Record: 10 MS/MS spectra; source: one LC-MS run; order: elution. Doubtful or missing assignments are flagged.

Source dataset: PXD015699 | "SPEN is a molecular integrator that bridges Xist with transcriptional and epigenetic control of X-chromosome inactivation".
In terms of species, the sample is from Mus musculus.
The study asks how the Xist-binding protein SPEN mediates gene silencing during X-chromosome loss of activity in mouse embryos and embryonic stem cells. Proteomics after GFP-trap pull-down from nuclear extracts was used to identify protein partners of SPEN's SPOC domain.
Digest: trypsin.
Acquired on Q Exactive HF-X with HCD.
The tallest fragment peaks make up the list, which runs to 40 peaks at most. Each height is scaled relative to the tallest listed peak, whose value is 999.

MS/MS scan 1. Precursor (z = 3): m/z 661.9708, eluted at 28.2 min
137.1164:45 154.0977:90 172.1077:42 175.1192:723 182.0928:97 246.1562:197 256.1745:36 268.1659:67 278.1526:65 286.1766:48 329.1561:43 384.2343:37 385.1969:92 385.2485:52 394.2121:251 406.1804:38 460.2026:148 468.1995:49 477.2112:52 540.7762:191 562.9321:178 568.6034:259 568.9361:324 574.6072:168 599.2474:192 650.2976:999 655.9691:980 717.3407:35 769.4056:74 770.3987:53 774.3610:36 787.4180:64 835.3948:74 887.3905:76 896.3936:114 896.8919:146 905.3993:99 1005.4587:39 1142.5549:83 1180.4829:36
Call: FDDRGRGDYDGIGGRGDR
ID confidence: uncertain, 60%
Not ruled out: n/a
Interpreted peaks:
175.1192,y1
329.1561,y3-H2O
384.2343,internal IGGR
394.2121,y8(2+)
460.2026,b8(2+)
574.6072,y16(3+)
599.2474,b10(2+)
655.9691,parent-H2O(3+)
769.4056,y8-H2O
787.4180,y8
896.3936,b17-H2O(2+)
896.8919,b17-NH3(2+)
905.3993,b17(2+)

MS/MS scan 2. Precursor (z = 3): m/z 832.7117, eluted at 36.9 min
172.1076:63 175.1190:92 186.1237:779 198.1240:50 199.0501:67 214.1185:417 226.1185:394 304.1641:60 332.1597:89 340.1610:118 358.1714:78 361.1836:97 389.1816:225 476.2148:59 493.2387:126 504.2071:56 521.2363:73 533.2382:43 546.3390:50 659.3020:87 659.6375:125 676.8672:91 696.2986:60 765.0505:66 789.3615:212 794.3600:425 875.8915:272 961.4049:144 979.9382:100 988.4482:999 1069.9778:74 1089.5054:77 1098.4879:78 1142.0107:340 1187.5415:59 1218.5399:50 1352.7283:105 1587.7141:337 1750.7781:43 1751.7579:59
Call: NVSGYPQYPSGQEKGDFGSHGER
ID confidence: secure, 99%
Not ruled out: n/a
Formula: C107H154N32O38 | Error: +1.2 ppm | Intensity explained: 86% | Organism: Mus musculus
Interpreted peaks:
175.1190,y1
186.1237,a2
198.1240,internal PQ-CO
214.1185,b2
226.1185,internal PQ
304.1641,y2
340.1610,b4-H2O
358.1714,b4
361.1836,y3
389.1816,internal YPQ
476.2148,internal QYPS
493.2387,a5
504.2071,b5-NH3
521.2363,b5
789.3615,y7
794.3600,y15(2+)
875.8915,y16(2+)
961.4049,y9
979.9382,y18-NH3(2+)
988.4482,y18(2+)
1069.9778,y19(2+)
1089.5054,y10
1098.4879,y20(2+)
1142.0107,y21(2+)
1218.5399,y11
1587.7141,y15
1750.7781,y16

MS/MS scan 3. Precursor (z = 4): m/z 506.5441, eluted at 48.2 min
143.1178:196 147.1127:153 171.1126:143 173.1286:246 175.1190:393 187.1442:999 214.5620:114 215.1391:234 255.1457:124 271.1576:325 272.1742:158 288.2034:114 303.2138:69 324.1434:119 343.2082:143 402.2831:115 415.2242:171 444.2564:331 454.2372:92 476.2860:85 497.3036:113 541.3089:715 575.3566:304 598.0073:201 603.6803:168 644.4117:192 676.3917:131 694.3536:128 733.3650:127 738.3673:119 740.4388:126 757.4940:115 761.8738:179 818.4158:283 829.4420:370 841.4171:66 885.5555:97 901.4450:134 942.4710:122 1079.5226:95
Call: TLESLKLSHEQLLEVKR
ID confidence: secure, 99%
Not ruled out: n/a
Formula: C89H155N25O28 | Error: -0.0 ppm | Intensity explained: 33% | Organism: Mus musculus
Interpreted peaks:
175.1190,y1
187.1442,a2
215.1391,b2
303.2138,y2
402.2831,y3
603.6803,y15(3+)
644.4117,y5
676.3917,y11(2+)
740.4388,y12(2+)
757.4940,y6
885.5555,y7

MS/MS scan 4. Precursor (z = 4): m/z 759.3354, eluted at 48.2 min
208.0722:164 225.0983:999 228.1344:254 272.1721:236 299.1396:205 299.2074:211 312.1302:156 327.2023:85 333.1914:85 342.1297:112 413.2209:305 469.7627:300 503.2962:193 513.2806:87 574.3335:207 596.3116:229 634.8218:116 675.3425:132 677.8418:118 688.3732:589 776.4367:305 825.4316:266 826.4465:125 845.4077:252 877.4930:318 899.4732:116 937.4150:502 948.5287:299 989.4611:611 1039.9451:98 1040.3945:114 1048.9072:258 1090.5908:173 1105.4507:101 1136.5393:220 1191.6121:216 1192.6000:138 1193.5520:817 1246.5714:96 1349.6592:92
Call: SHSANDSEEFFREDDSGADLHNATNLR
ID confidence: probable, 90%
Not ruled out: n/a
Formula: C124H184N40O50 | Error: +1.3 ppm | Intensity explained: 44%
Interpreted peaks:
225.0983,b2
228.1344,internal NL
312.1302,b3
413.2209,y7(2+)
469.7627,y8(2+)
503.2962,y4
574.3335,y5
634.8218,y12(2+)
688.3732,y6
825.4316,y7
937.4150,y25(3+)
1040.3945,b19-NH3(2+)
1048.9072,b19(2+)
1105.4507,b20(2+)

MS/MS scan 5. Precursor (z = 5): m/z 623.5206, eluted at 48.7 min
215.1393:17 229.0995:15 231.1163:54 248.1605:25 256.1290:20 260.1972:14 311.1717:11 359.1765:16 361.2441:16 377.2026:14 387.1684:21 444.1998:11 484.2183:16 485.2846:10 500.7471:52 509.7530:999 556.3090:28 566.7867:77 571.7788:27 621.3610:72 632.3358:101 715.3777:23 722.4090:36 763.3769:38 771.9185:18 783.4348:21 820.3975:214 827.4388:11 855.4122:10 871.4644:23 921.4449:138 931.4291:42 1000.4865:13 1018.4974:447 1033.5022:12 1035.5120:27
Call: KENALVQMADGSQAQLAMSHLNGHKLHGK
ID confidence: uncertain, 60%
Not ruled out: n/a
Interpreted peaks:
556.3090,b5
715.3777,y13(2+)
771.9185,y14(2+)
783.4348,b7
820.3975,y23(3+)
827.4388,y15-NH3(2+)
871.4644,y16(2+)

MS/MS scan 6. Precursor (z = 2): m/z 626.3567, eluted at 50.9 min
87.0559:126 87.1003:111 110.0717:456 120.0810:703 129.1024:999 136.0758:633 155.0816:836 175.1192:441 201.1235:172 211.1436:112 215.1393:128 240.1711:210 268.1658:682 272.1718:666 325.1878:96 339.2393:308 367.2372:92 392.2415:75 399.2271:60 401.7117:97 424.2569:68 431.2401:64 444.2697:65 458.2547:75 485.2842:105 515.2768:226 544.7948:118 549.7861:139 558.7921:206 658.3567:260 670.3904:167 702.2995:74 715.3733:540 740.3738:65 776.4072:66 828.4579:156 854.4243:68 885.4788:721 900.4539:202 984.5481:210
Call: GPLVGIGPTSTPR
ID confidence: secure, 99%
Not ruled out: n/a
Formula: C55H94N16O17 | Error: +0.4 ppm | Intensity explained: 51% | Organism: Mus musculus
Interpreted peaks:
155.0816,b2
175.1192,y1
211.1436,internal PL
240.1711,a3
268.1658,b3
272.1718,y2
325.1878,internal GIGP
339.2393,a4
367.2372,b4
424.2569,b5
658.3567,y6
715.3733,y7
828.4579,y8
885.4788,y9
984.5481,y10

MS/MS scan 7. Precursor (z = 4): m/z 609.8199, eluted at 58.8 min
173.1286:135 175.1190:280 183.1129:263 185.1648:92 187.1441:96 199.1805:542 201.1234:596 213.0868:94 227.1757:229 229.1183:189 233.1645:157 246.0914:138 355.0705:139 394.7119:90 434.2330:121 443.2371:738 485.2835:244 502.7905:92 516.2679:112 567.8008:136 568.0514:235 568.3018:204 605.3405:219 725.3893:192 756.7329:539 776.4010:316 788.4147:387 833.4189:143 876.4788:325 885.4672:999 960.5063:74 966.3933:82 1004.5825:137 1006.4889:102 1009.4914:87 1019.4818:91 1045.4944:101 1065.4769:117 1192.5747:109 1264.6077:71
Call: LLEEEKSTDFVFIPPEGKETK
ID confidence: probable, 90%
Not ruled out: n/a
Formula: C111H174N24O37 | Error: +1.4 ppm | Intensity explained: 39% | Organism: Mus musculus
Interpreted peaks:
199.1805,a2
227.1757,b2
394.7119,y7(2+)
434.2330,y8-H2O(2+)
443.2371,y8(2+)
776.4010,b13(2+)
788.4147,y7
885.4672,y8
1192.5747,b10

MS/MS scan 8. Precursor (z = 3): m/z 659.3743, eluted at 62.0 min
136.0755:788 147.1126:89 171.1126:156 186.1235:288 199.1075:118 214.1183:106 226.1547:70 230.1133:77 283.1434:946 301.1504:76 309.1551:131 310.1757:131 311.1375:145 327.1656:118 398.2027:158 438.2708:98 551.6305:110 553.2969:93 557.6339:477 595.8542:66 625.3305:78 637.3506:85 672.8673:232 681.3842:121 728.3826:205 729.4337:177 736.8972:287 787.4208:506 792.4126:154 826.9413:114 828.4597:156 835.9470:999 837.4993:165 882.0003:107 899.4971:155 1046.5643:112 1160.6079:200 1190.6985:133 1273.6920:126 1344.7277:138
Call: NVSAFPGLPKQPILAGNPR
ID confidence: probable, 90%
Not ruled out: n/a
Formula: C90H146N26O24 | Error: +0.4 ppm | Intensity explained: 24% | Organism: Mus musculus
Interpreted peaks:
186.1235,a2
214.1183,b2
283.1434,b3-H2O
301.1504,b3
595.8542,y11(2+)
729.4337,y14(2+)
837.4993,y8
882.0003,y17(2+)
1190.6985,y11

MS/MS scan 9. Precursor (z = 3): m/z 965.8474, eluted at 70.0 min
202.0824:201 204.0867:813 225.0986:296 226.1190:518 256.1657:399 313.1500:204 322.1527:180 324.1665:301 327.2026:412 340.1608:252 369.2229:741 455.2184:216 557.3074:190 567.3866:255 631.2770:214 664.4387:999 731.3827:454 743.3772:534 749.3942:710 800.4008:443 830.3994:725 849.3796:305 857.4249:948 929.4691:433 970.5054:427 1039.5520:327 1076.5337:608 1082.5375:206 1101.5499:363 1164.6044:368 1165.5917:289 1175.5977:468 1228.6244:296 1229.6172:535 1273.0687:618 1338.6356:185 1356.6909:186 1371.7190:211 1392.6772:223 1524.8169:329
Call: AALALQSYPRPSTPAPVVFVSADQGGPAK
ID confidence: probable, 90%
Not ruled out: n/a
Formula: C131H207N35O39 | Error: -3.0 ppm | Intensity explained: 37% | Organism: Mus musculus
Interpreted peaks:
226.1190,internal GPA
256.1657,b3
327.2026,b4
340.1608,internal QGGP
557.3074,y6
743.3772,y8
830.3994,y9
929.4691,y10
1039.5520,y21(2+)
1076.5337,y11
1164.6044,y23(2+)
1175.5977,y12
1228.6244,y24(2+)
1371.7190,y14
1524.8169,b15

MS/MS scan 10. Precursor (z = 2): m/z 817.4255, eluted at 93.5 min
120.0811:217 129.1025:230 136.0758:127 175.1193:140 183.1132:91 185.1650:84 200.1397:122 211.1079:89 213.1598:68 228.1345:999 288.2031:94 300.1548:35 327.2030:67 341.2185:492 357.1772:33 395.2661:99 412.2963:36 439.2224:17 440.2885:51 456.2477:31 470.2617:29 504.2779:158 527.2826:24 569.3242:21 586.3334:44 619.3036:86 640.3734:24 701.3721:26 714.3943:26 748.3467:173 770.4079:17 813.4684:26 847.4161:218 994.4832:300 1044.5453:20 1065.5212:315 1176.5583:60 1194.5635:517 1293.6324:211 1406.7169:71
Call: LNLVEAFVEDSELR
ID confidence: secure, 99%
Not ruled out: n/a
Formula: C72H116N18O25 | Error: +0.3 ppm | Intensity explained: 84% | Organism: Mus musculus
Interpreted peaks:
120.0811,immonium F
175.1193,y1
185.1650,internal LV-CO
200.1397,a2
211.1079,b2-NH3
213.1598,internal LV
228.1345,b2
288.2031,y2
300.1548,internal VEA
327.2030,internal NLV
341.2185,b3
440.2885,b4
456.2477,internal NLVE
504.2779,y4
569.3242,b5
619.3036,y5
748.3467,y6
770.4079,b7-NH3
847.4161,y7
994.4832,y8
1065.5212,y9
1176.5583,y10-H2O
1194.5635,y10
1293.6324,y11
1406.7169,y12